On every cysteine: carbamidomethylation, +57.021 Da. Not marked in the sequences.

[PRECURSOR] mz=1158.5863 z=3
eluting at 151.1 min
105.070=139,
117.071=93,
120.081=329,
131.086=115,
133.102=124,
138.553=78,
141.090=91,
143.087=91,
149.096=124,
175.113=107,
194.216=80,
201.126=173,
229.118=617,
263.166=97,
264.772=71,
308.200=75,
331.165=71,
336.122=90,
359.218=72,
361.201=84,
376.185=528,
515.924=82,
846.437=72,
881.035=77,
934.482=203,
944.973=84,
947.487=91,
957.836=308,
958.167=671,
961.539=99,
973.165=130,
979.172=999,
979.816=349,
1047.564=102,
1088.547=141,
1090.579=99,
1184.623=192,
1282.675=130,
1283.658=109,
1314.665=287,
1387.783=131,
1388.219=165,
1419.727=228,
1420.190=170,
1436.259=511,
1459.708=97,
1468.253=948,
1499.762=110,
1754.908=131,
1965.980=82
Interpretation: DIFYPPLPENITVESLM[Oxidation]SAGVHLGQSTSLWR, probability 0.90
Elemental formula: C157H241N39O48S
Theoretical neutral mass: 3472.7337 Da
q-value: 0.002
Protein match: Small ribosomal subunit protein uS2m (MRP4, P32902)
Position in protein: 173-203
Measured neutral mass: 3472.737 Da
Residues whose order the peaks leave open: D1-I2, P6-L7, P8-V13, E14-V21, G24-L29, W30-R31
Explained peaks: 361.201: y2; 934.482: y8; 1047.564: y9; 1184.623: y10; 1314.665: y24++; 1419.727: y26++; 1468.253: y27++; 229.118: b2; 376.185: b3; 846.437: b7; 1499.762: b13; 1436.259: y27-CH4SO++; 201.126: a2; 120.081: immonium F

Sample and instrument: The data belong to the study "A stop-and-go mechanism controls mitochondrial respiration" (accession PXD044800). This sample is of Saccharomyces cerevisiae origin. The proteins had been digested by trypsin. Instrument = Orbitrap Exploris 480.